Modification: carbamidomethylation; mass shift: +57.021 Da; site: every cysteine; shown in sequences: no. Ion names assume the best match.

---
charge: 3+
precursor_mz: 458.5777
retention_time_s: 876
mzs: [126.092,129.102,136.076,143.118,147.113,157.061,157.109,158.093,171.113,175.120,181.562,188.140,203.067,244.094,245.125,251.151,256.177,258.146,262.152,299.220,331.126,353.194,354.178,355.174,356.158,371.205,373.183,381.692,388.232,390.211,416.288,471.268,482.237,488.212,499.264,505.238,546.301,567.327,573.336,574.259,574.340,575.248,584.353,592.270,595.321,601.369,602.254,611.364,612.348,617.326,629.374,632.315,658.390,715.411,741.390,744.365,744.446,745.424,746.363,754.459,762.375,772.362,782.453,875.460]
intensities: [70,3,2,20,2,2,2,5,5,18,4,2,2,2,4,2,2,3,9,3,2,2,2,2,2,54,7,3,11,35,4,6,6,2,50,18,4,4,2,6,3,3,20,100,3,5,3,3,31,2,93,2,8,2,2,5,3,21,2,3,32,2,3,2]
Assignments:
175.120 → y1
262.152 → y2
390.211 → y3
505.238 → y4
592.270 → y5
762.375 → y6
381.692 → y6^2
875.460 → y7
256.177 → b2
371.205 → b3
499.264 → b4
612.348 → b5
782.453 → b6
157.109 → y1-H2O
158.093 → y1-NH3
245.125 → y2-NH3
373.183 → y3-NH3
488.212 → y4-NH3
574.259 → y5-H2O
575.248 → y5-NH3
744.365 → y6-H2O
353.194 → b3-H2O
354.178 → b3-NH3
482.237 → b4-NH3
595.321 → b5-NH3
471.268 → a4
584.353 → a5
754.459 → a6
203.067 → internal SD
244.094 → internal DQ
258.146 → internal K(+42.01)S
331.126 → internal SDQ
126.092 → immonium K(ac)-NH3
143.118 → immonium K(ac)
Leading candidate: RVDQLK(+42.01)SDQSR
Estimated confidence: very high
Could also be: none close
Modifications: acetylation on K6; Formula: C55H96N20O21; Theoretical neutral mass: 1372.7059 Da; Mass error: +3.9 ppm; Bonds covered: 9 of 10; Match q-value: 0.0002; Organism: Homo sapiens

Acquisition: The sample derives from Saccharomyces cerevisiae. Recorded for this sample: material: cells; medium: medium lacking leucine and uracil. Digestion was done with trypsin. Peptides were fragmented with HCD and the spectra were recorded on Orbitrap Eclipse.